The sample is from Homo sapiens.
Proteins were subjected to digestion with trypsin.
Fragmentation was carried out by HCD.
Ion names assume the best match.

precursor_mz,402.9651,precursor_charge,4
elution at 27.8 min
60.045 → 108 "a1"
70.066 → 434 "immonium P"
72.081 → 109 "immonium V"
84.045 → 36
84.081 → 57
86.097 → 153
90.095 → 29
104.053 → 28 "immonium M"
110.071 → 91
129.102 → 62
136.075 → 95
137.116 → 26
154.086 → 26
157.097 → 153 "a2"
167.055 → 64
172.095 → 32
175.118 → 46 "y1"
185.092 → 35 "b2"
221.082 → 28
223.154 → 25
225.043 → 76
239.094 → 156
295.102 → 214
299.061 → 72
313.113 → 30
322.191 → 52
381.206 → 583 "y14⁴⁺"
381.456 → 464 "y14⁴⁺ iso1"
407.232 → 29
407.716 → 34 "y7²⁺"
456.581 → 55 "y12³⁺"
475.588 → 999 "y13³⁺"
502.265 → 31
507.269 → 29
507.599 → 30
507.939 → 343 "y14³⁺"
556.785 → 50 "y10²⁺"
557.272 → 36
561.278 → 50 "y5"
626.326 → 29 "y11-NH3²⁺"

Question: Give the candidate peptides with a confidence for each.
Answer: SPGVRPSNPRPGTMR
Posterior probability: 0.99